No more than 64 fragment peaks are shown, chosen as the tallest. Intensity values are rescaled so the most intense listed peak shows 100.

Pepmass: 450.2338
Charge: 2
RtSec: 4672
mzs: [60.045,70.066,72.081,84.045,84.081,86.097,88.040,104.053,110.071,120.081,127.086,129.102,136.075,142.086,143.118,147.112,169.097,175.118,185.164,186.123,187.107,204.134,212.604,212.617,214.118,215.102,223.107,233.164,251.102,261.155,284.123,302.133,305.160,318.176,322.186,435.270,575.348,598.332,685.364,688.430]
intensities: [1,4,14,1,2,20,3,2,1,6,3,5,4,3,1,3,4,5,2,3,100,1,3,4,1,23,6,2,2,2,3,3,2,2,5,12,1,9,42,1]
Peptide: DVSYIFR, 0.99
PTMs: none; Formula: C42H62N10O12; Theoretical neutral mass: 898.4549 Da; Matched intensity: 84%; Bonds covered: 5 of 6; From protein: Squalene synthase (CNAG_07510, J9VH51); Location: 350-356; Organism: Cryptococcus neoformans; Measured neutral mass: 898.453 Da; Order not shown by the fragments: D1-V2
Interpreted peaks:
60.045	Imm-S
72.081	Imm-V
86.097	Imm-L/I
88.040	a1+
120.081	Imm-F
136.075	Imm-Y
175.118	y1+
187.107	a2+
215.102	b2+
223.107	int(SY-CO)
251.102	int(SY)
284.123	b3-H2O+
302.133	b3+
305.160	y2-NH3+
322.186	y2+
435.270	y3+
598.332	y4+
685.364	y5+

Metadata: The biological material was derived from Cryptococcus neoformans VNI. Recorded for this sample: strain: clinical isolate 2807 (VNI); material: cytoplasmic protein extract of yeast cells; medium: minimal medium. Digestion: trypsin. The spectra were recorded on Q Exactive HF.